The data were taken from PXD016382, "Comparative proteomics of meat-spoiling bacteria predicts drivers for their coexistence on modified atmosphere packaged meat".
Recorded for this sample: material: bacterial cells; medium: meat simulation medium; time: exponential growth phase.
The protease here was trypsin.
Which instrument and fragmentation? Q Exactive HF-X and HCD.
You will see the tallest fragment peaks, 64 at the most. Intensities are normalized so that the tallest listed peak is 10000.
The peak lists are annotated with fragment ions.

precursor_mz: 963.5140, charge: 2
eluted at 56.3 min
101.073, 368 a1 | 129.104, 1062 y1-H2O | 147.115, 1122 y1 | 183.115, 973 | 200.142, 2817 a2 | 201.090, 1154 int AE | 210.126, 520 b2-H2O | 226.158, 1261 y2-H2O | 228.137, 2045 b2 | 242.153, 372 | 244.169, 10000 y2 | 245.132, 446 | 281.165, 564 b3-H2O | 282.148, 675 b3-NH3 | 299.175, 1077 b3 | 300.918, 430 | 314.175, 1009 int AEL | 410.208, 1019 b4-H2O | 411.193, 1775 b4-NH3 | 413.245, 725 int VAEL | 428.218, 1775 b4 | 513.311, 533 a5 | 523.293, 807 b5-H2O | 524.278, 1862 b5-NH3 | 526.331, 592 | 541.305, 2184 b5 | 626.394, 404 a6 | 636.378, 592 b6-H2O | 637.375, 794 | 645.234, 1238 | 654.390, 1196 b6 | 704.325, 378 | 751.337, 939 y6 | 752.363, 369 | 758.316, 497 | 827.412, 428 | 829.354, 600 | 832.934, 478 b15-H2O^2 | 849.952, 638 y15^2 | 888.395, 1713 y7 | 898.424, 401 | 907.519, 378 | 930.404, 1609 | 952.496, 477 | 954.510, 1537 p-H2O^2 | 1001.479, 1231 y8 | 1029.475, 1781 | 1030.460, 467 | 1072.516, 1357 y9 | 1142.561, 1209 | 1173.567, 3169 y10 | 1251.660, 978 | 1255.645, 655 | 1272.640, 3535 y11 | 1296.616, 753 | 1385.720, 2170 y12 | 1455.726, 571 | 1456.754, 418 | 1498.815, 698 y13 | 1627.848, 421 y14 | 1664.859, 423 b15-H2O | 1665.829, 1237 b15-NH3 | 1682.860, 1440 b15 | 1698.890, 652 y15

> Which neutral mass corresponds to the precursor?
Result 1925.013 Da; calc: (m/z − 1.00728) × 2.

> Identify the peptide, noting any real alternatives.
  QVAELIVTAIHNYDDPK: very strong, 99%

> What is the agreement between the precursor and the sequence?
+12.5 ppm, based on a calculated m/z of 963.5020.